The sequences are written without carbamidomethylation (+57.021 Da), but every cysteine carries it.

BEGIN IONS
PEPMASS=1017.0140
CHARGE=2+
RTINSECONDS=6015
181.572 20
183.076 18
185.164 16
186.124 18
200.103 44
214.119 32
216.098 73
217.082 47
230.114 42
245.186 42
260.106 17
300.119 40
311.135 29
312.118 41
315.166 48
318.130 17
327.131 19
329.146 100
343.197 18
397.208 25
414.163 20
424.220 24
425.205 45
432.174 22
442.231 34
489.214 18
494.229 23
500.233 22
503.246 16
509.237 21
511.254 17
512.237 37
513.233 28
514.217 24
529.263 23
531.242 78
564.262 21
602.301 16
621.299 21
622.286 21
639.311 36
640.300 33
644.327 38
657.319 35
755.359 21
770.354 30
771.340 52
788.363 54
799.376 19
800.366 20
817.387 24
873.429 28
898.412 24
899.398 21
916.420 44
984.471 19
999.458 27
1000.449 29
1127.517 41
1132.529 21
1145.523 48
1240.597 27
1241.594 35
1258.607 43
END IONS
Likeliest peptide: QAELSQMQTQISETNVIL
Probability correct: 0.99
Modifications: none | Molecular formula: C85H145N23O32S | Calculated monoisotopic mass: 2032.0147 Da | Precursor error: -0.6 ppm | Intensity explained: 71% | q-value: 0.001
Peaks accounted for: 329.146 -> b3+; 216.098 -> internal SQ; 788.363 -> b7+; 771.340 -> b7-NH3+; 315.166 -> internal TNV; 1145.523 -> b10+; 217.082 -> internal SE; 425.205 -> b4-NH3+; 916.420 -> b8+; 200.103 -> b2+; 1258.607 -> b11+; 230.114 -> internal QT; 245.186 -> y2+; 312.118 -> b3-NH3+; 1127.517 -> b10-H2O+; 300.119 -> internal SET-H2O; 512.237 -> b5-NH3+; 639.311 -> b6-H2O+; 1241.594 -> b11-NH3+; 657.319 -> b6+; 442.231 -> b4+; 640.300 -> b6-NH3+; 214.119 -> internal NV; 770.354 -> b7-H2O+; 1000.449 -> b9-NH3+; 311.135 -> b3-H2O+; 999.458 -> b9-H2O+; 1240.597 -> b11-H2O+; 424.220 -> b4-H2O+; 898.412 -> b8-H2O+; 529.263 -> b5+; 432.174 -> internal SETN; 899.398 -> b8-NH3+; 343.197 -> internal TQI; 186.124 -> internal NV-CO; 183.076 -> b2-NH3+; 489.214 -> internal QMQT; 318.130 -> internal SET; 511.254 -> b5-H2O+; 260.106 -> internal QM

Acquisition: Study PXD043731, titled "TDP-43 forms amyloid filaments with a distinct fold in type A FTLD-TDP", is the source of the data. Species sampled: Homo sapiens. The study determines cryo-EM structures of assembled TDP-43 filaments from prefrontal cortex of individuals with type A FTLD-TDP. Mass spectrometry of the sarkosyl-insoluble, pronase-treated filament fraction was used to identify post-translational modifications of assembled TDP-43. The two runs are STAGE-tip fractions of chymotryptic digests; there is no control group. The proteins underwent chymotrypsin digestion. MS instrument: Orbitrap Eclipse | fragmentation: HCD.